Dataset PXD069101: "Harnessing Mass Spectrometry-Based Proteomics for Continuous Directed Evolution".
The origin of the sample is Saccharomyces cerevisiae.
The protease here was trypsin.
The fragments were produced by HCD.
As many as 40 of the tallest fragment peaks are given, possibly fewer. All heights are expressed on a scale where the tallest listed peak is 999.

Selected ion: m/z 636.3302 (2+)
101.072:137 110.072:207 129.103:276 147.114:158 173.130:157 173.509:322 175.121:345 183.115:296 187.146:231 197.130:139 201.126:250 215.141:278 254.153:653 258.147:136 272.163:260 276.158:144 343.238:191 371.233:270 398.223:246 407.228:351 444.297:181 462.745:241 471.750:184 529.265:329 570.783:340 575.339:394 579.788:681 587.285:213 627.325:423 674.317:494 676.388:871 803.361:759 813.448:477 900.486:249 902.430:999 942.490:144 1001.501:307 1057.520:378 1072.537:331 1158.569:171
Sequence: ITDEHTMAVVR
How sure: confident, 99%
Lower-ranked matches: -
PTMs: none; Mass error: +9.3 ppm; Intensity explained: 50%; Protein match: Protein ARG5,6, mitochondrial (ARG5,6, Q01217); Position in protein: 159-169; Taxon: Saccharomyces cerevisiae; Measured neutral mass: 1270.646 Da; Order not fixed by the main ion series: A8-V10
Peak assignments: {"imm(H)": 110.07, "y1": 175.12, "a2": 187.15, "b2-H2O": 197.13, "b2": 215.14, "y7-H2O(2+)": 398.22, "y7(2+)": 407.23, "y4": 444.30, "y8-H2O(2+)": 462.75, "y8(2+)": 471.75, "y9(2+)": 529.27, "y10-H2O(2+)": 570.78, "y5": 575.34, "y10(2+)": 579.79, "precursor-H2O(2+)": 627.33, "y6": 676.39, "y7": 813.45, "y8": 942.49, "y9": 1057.52, "y10": 1158.57}